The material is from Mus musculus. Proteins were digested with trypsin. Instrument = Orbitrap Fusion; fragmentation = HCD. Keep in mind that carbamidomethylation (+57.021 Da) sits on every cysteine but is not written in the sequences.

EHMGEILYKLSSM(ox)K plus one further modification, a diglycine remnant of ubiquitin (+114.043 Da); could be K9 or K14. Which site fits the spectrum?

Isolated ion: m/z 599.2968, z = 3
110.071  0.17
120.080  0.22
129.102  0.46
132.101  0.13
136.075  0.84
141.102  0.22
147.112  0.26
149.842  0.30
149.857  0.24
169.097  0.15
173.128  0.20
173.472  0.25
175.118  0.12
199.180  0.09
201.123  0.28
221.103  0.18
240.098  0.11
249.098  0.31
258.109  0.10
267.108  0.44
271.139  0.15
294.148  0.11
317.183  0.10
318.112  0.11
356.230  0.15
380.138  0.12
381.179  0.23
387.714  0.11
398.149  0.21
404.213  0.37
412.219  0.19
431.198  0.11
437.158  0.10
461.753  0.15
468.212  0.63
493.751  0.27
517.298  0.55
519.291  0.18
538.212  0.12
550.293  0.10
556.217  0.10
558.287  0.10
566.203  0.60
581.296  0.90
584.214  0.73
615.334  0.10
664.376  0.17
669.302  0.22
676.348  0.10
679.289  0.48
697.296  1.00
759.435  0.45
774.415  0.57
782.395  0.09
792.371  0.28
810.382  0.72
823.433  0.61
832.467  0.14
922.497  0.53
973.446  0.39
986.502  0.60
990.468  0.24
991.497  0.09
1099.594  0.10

Fits K9, not K14: y1 at 147.112, y4 at 468.212 and y5 at 581.296. EHMGEILYK(gg)LSSM(ox)K, with K9 as the site.

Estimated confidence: very strong
Identified fragments: Imm-H = 110.07, y1-H2O = 129.10, Imm-Y = 136.08, y1 = 147.11, internal-LS-CO = 173.13, internal-LS = 201.12, b2-H2O = 249.10, b2 = 267.11, y2 = 294.15, y3-CH4SO = 317.18, internal-MGE = 318.11, internal-K(gg)L = 356.23, b3-H2O = 380.14, y3 = 381.18, b3 = 398.15, y4-CH4SO = 404.21, y6++ = 412.22, internal-MGEI = 431.20, b4-H2O = 437.16, y7-CH4SO++ = 461.75, y4 = 468.21, y7++ = 493.75, y5-CH4SO = 517.30, internal-LYK(gg) = 519.29, y8++ = 550.29, a5 = 556.22, b5-H2O = 566.20, y5 = 581.30, b5 = 584.21, a6 = 669.30, b6-H2O = 679.29, b6 = 697.30, y6-CH4SO = 759.44, b7-H2O = 792.37, b7 = 810.38, y6 = 823.43, y7-CH4SO = 922.50, b8 = 973.45, y7 = 986.50